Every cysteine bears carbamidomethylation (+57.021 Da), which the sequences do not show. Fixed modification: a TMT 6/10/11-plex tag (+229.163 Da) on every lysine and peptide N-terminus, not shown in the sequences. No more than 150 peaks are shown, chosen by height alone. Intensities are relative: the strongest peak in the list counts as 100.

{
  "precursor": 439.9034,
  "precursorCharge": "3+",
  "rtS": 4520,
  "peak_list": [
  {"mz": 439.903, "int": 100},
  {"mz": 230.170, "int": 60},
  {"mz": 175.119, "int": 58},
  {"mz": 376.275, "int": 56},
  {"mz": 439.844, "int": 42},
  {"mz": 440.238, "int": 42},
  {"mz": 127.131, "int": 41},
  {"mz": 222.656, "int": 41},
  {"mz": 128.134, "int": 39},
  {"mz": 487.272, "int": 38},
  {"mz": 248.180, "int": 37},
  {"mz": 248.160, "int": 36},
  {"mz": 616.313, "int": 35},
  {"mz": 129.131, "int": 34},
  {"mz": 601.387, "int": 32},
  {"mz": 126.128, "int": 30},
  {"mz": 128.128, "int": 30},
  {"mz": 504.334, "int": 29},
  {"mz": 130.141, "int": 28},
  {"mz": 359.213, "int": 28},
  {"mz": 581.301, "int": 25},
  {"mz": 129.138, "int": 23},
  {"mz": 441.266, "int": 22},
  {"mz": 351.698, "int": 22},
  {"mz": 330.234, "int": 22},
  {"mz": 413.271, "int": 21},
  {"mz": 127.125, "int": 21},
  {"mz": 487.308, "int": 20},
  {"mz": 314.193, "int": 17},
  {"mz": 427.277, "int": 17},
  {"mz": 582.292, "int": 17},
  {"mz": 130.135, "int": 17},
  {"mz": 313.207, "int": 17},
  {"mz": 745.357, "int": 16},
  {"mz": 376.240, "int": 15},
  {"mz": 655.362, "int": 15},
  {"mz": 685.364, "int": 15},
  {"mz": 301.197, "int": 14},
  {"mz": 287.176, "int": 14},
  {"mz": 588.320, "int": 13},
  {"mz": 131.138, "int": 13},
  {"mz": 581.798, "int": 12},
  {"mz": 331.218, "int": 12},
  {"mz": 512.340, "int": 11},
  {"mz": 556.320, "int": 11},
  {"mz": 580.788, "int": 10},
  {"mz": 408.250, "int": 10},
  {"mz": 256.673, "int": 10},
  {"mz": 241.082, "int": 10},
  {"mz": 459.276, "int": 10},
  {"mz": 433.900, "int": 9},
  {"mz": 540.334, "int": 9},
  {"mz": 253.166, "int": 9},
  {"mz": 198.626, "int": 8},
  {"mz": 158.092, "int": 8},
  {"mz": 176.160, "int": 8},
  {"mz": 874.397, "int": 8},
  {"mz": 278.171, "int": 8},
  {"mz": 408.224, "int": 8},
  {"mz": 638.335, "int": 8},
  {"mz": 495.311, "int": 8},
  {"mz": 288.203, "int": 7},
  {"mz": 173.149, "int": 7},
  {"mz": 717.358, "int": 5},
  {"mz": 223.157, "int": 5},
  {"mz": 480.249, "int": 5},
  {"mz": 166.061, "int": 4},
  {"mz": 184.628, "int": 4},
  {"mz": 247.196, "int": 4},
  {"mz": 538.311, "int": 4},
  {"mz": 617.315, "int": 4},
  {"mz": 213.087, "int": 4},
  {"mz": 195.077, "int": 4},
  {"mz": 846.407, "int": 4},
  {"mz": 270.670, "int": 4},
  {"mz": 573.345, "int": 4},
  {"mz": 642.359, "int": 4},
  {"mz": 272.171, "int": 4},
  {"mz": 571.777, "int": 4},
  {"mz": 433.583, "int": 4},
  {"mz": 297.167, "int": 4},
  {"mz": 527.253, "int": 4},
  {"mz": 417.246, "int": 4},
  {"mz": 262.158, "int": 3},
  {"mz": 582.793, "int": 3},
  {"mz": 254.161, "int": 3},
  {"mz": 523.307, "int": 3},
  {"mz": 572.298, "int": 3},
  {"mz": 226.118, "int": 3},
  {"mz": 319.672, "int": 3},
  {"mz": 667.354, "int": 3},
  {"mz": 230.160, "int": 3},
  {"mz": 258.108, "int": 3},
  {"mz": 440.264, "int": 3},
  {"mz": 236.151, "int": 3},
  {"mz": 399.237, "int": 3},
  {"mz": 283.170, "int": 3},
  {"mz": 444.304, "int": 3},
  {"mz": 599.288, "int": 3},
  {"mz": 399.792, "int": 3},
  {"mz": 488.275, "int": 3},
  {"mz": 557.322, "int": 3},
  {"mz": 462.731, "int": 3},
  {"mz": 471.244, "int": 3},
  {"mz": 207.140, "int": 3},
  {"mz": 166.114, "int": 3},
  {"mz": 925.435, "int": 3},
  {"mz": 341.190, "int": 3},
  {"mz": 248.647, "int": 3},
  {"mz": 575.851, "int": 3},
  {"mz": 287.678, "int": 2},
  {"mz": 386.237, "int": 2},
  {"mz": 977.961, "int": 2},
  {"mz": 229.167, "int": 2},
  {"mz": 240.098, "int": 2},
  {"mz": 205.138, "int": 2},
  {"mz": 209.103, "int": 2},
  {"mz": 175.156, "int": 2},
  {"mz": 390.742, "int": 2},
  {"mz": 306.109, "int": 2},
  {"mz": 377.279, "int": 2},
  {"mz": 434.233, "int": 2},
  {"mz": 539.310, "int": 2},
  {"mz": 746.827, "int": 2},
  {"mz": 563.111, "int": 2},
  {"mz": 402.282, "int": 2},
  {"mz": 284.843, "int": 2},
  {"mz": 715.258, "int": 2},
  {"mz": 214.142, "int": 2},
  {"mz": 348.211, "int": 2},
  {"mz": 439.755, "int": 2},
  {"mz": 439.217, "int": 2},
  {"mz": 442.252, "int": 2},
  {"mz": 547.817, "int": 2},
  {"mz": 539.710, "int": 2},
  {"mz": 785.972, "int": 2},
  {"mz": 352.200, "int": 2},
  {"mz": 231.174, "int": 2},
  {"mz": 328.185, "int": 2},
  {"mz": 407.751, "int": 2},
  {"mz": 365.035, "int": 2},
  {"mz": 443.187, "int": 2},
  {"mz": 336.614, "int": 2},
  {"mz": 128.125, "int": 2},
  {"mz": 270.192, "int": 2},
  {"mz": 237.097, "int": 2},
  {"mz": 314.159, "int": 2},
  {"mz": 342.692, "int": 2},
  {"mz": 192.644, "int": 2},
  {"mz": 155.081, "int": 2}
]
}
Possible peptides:
#1 EQEEELRR (prob. 99%)
Modified residues: only the fixed ones
Monoisotopic mass: 1316.6887 Da
Mass error: -0.3 ppm
Share of listed intensity explained: 56%
Bond coverage: 7 of 7
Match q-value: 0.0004
Organism: Homo sapiens
Measured neutral mass: 1316.688 Da
Stretches of unproven order: none
Peak annotations: 175.119: y1, 331.218: y2, 166.114: y2²⁺, 444.304: y3, 222.656: y3²⁺, 573.345: y4, 287.176: y4²⁺, 351.698: y5²⁺, 480.249: y7²⁺, 359.213: b1, 487.272: b2, 616.313: b3, 745.357: b4, 874.397: b5, 572.298: b7²⁺, 158.092: y1-NH3, 313.207: y2-H2O, 314.193: y2-NH3, 427.277: y3-NH3, 214.142: y3-NH3²⁺, 556.320: y4-NH3, 278.171: y4-H2O²⁺, 685.364: y5-NH3, 342.692: y5-H2O²⁺, 471.244: y7-H2O²⁺, 599.288: b3-NH3, 459.276: a2, 588.320: a3, 717.358: a4, 846.407: a5, 433.900: p-H2O³⁺, 439.903: p³⁺, 399.237: ELR internal, 230.170: tag ion, 126.128: reporter ion, 127.125: reporter ion, 127.131: reporter ion, 128.125: reporter ion, 128.128: reporter ion, 128.134: reporter ion, 129.131: reporter ion, 129.138: reporter ion, 130.135: reporter ion, 130.141: reporter ion, 131.138: reporter ion, 223.157: y3²⁺+i, 231.174: tag ion+i, 287.678: y4²⁺+i, 352.200: y5²⁺+i, 434.233: p-H2O³⁺+i, 440.238: p³⁺+i, 488.275: b2+i, 557.322: y4-NH3+i, 617.315: b3+i

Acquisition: Material from Homo sapiens was analysed. Recorded for this sample: material: lung tissue; clinical group: never-smoker lung adenocarcinoma without EGFR or ALK alteration; extract: tryptic peptides, high-pH reversed-phase fraction, global proteome; fraction: 14. Proteolysis: trypsin. Measured on Q Exactive (HCD).